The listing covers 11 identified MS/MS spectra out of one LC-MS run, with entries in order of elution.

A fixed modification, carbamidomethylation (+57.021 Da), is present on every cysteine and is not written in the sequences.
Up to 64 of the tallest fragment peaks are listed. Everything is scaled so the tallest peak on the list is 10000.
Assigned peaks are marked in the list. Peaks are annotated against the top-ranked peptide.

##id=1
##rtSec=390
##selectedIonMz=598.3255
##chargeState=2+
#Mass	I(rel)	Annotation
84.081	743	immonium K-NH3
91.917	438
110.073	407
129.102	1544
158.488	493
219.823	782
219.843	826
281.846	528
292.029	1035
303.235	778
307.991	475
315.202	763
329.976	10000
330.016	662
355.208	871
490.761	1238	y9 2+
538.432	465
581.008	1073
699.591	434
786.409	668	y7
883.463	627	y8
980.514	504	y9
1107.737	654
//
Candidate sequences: {"KSPPPAKDEAR": 0.90}
Elemental formula: C51H86N16O17; Intensity explained: 15%; Observed mass: 1194.636 Da

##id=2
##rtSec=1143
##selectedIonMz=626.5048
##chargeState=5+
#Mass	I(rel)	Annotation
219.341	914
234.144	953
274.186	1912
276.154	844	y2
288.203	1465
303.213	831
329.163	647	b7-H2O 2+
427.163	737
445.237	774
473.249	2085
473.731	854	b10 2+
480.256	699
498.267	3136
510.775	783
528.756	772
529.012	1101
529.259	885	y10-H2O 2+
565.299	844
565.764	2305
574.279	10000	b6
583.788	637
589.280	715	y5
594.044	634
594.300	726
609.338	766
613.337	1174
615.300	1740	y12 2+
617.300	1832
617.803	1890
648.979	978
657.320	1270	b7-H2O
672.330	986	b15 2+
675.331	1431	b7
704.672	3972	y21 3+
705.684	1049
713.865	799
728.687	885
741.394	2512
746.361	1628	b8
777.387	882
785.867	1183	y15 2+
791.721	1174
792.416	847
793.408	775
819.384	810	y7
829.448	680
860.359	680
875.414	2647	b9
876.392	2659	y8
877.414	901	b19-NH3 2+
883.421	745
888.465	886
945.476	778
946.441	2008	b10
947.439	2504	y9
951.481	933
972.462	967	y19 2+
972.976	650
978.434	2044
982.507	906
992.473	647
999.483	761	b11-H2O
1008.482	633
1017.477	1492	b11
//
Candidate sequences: {"KGEGTTTAEAAPATGSKPDEPGKAGETPSEEK": 0.90}
Elemental formula: C129H210N36O54; Intensity explained: 47%; Observed mass: 3127.488 Da

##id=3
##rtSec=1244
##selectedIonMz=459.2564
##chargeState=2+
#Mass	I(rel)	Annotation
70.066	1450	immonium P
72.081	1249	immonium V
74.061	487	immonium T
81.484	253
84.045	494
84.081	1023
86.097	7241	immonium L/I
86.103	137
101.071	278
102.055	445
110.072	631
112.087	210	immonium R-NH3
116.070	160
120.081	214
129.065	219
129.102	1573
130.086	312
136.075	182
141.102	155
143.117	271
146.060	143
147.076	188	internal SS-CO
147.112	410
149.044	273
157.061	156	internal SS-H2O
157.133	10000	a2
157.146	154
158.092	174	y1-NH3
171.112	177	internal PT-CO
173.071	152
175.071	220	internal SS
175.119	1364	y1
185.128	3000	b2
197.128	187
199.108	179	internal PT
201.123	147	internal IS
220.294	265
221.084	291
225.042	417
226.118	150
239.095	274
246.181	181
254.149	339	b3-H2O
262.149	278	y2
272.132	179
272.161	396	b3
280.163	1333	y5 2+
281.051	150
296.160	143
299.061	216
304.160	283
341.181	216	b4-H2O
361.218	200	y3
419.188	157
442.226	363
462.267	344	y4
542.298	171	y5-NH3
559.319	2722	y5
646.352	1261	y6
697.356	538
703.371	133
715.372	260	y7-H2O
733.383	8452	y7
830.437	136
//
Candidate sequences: {"AISSPTVSR": 0.99}
Elemental formula: C38H68N12O14; Intensity explained: 79%; Observed mass: 916.498 Da

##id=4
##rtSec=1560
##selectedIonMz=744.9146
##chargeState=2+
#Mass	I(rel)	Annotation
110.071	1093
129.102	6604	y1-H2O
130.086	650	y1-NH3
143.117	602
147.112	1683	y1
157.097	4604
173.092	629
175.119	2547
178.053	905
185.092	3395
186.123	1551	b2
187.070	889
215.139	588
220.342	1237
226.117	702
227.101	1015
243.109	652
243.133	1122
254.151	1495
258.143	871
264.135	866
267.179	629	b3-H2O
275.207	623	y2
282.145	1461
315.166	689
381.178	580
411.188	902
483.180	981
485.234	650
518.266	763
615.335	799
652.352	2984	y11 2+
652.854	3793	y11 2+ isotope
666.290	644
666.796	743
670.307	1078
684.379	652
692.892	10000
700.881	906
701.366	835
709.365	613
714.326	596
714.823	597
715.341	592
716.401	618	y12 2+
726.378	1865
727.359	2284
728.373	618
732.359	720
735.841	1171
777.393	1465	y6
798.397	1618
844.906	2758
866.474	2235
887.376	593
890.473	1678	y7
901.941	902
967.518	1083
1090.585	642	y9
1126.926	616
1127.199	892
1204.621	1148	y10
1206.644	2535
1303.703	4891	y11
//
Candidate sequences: {"GKVNSIIIDNCKK": 0.99}
Elemental formula: C63H113N19O20S; Intensity explained: 30%; Observed mass: 1487.815 Da

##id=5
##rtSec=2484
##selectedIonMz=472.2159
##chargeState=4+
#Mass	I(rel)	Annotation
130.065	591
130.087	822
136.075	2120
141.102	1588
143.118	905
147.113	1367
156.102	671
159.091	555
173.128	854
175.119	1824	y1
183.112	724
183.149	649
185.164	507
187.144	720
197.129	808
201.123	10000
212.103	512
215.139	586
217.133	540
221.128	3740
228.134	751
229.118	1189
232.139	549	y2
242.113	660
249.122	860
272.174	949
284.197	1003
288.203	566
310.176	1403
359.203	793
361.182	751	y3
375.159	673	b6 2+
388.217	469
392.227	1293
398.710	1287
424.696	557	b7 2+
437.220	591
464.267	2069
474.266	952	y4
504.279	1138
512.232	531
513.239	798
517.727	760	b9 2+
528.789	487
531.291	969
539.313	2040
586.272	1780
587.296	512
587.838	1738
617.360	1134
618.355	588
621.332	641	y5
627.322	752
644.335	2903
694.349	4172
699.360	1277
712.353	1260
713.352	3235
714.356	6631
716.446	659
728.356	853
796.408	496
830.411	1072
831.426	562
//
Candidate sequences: {"HVCTHNVADCAFLEGR": 0.90}
Elemental formula: C78H120N26O25S2; Intensity explained: 8%; Observed mass: 1884.834 Da

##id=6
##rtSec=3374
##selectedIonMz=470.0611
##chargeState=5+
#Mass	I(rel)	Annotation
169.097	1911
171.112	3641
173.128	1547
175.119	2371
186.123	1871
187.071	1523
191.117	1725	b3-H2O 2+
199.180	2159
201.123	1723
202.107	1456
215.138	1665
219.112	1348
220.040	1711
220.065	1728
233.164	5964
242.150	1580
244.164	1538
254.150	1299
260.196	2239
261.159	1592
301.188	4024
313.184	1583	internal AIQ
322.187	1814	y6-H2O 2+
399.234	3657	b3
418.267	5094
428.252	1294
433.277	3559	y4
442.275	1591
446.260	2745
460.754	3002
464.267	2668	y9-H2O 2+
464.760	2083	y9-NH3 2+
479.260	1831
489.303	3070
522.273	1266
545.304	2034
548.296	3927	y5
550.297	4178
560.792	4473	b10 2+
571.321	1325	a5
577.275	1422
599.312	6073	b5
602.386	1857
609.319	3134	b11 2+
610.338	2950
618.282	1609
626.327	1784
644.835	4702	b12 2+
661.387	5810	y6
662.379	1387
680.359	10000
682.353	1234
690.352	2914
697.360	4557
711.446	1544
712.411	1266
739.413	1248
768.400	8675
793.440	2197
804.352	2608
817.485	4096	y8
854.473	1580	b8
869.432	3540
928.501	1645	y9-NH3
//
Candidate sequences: {"RLEAELAAHEPAIQGVLDTGKK": 0.99}
Elemental formula: C102H172N30O33; Intensity explained: 31%; Observed mass: 2345.269 Da

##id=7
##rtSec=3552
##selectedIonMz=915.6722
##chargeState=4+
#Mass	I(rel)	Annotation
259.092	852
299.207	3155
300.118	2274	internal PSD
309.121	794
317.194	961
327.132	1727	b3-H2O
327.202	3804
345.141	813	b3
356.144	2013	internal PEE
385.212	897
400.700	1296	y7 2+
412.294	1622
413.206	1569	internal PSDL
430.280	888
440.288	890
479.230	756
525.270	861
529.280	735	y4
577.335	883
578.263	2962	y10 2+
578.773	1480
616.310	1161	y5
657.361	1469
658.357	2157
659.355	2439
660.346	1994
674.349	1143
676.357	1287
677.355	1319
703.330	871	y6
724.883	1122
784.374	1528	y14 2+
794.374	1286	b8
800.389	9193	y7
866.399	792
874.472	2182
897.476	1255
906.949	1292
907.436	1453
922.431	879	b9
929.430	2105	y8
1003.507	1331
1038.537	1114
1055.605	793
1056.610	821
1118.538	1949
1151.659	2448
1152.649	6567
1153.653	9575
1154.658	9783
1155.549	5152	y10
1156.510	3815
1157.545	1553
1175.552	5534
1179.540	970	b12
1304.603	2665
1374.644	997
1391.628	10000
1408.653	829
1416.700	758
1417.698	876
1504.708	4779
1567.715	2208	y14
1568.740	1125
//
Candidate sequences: {"ESQPSPPAQEAGYSTLAQSYPSDLPEEPSSPQER": 0.90}
Elemental formula: C156H235N41O61; Intensity explained: 27%; Observed mass: 3658.660 Da

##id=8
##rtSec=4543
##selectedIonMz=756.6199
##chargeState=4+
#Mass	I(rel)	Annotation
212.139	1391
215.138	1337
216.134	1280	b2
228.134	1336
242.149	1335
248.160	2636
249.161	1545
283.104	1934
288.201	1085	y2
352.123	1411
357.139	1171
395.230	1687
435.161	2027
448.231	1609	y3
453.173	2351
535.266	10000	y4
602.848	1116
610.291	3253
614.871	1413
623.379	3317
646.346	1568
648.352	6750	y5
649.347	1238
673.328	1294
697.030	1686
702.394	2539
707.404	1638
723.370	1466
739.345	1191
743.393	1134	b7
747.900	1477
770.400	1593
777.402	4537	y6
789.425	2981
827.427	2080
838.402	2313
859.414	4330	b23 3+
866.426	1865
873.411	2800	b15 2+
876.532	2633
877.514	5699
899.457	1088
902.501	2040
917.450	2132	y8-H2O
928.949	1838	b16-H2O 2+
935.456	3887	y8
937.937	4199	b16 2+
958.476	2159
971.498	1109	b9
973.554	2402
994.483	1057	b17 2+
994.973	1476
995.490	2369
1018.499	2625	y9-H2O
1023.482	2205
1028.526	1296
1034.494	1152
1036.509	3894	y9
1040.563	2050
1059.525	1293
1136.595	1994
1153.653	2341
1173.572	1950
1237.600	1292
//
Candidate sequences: {"SKEGLLDVEKLECEDELTGTEISCLR": 0.90}
Elemental formula: C125H211N33O49S2; Intensity explained: 38%; Observed mass: 3022.450 Da

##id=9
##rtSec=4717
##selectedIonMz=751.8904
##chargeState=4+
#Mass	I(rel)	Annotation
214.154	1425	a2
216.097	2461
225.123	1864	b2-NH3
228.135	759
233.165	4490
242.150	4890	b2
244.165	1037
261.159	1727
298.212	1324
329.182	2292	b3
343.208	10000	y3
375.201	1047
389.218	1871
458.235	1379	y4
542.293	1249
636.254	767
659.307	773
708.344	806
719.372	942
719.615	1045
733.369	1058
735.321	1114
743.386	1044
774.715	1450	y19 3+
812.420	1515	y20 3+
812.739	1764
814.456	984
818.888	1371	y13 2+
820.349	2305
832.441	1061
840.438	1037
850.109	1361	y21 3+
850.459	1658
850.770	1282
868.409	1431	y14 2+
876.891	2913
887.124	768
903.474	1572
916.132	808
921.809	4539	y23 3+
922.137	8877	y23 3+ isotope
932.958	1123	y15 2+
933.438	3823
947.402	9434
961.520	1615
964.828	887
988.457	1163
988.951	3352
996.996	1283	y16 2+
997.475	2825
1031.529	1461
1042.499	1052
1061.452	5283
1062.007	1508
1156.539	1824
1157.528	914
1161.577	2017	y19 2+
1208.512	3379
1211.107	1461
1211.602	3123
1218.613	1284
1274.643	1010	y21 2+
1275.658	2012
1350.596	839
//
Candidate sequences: {"LQSQLLSIEKEVEEYKNFRPDDPAR": 0.90}
Elemental formula: C132H210N36O44; Intensity explained: 35%; Observed mass: 3003.532 Da
Further peaks fit a co-eluting peptide: FLQLLCEGHNSDFQNYLR (3+, m/z 752.03): b2 261.159, b3 389.218, y6 840.438, y8 1042.499, y9 1156.539

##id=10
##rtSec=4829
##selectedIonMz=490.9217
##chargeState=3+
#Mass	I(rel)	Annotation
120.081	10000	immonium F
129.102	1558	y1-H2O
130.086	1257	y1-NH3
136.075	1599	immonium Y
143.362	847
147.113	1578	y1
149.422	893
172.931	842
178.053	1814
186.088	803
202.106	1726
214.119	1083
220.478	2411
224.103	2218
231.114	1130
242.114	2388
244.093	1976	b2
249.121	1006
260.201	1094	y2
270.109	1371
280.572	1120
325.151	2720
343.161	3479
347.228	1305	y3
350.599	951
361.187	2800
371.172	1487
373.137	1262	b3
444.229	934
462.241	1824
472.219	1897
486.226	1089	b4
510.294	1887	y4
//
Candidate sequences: {"NEEIQSFIYSLK": 0.99}
Elemental formula: C67H103N15O22; Intensity explained: 41%; Observed mass: 1469.743 Da

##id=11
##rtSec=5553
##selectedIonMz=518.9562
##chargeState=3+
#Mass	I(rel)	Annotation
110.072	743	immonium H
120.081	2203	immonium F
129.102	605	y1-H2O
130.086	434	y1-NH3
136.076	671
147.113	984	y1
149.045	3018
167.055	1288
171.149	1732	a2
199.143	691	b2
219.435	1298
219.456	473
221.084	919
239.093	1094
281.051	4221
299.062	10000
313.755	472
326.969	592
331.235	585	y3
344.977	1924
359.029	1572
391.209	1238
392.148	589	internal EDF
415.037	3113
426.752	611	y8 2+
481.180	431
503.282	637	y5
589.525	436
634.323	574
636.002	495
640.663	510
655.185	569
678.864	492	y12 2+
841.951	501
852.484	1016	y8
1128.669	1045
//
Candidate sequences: {"VVEDFIHLVGDALK": 0.90}
Elemental formula: C72H115N17O21; Intensity explained: 24%; Observed mass: 1553.847 Da

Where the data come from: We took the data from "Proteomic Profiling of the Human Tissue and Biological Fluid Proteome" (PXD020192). The sample material stems from Homo sapiens. Experimental condition: material: frontal cortex; clinical group: normal. Proteins were proteolysed with trypsin. Mass spectrometer: Q Exactive HF. Fragmentation method: HCD.